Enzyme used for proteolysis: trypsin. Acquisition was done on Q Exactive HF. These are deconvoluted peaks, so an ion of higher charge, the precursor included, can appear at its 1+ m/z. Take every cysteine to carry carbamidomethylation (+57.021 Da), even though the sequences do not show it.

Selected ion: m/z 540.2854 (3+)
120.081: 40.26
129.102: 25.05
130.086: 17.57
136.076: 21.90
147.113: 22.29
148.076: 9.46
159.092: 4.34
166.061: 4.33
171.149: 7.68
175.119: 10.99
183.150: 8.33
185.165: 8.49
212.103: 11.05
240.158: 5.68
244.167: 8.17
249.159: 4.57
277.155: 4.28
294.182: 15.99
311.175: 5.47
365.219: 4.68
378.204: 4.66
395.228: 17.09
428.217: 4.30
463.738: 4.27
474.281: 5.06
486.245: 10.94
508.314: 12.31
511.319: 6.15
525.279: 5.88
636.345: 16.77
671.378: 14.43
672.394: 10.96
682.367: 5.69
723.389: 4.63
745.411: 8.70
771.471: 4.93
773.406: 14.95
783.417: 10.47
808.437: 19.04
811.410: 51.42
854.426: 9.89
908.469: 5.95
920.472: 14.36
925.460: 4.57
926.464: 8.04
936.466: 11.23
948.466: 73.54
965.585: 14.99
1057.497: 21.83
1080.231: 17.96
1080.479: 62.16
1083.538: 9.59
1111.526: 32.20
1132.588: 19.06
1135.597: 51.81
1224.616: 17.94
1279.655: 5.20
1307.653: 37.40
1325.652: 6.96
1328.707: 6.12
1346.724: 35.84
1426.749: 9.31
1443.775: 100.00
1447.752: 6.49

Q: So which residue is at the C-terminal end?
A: Lysine, written K.

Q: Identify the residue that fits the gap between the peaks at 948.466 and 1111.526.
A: With a residue mass of 163.063, tyrosine (Y) matches the gap of 163.060.

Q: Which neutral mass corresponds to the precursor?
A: The m/z less the proton mass (1.00728), all multiplied by 3, is 1617.834 Da.

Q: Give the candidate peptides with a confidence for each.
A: (fo)-FPGRPVEHYLTFK (fairly confident, 90%)

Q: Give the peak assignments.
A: [(1443.78, "y12"), (948.47, "b8"), (811.41, "b7"), (120.08, "immonium F"), (1307.65, "b11-H2O"), (1346.72, "y11"), (1111.53, "b9"), (129.10, "y1-H2O"), (147.11, "y1"), (136.08, "immonium Y"), (808.44, "y6"), (1224.62, "b10"), (130.09, "y1-NH3"), (395.23, "y3"), (636.35, "y10-H2O 2+"), (294.18, "y2"), (671.38, "y5"), (920.47, "a8"), (508.31, "y4"), (486.25, "b4"), (783.42, "a7"), (1083.54, "a9"), (148.08, "a1"), (1426.75, "y12-NH3"), (1328.71, "y11-H2O"), (682.37, "b6"), (378.20, "y3-NH3"), (277.16, "y2-NH3")]

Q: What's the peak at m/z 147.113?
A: The peak at m/z 147.113 belongs to y1, i.e. the last residue (K), charge 1+.

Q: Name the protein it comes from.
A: sphingolipid C(9)-methyltransferase (SMACR_02133, A0A8S8ZW78), residues 118 to 130.

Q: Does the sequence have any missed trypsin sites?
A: None present.

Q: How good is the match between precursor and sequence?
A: That is an error of +2.5 ppm, since the calculated m/z is 540.2841.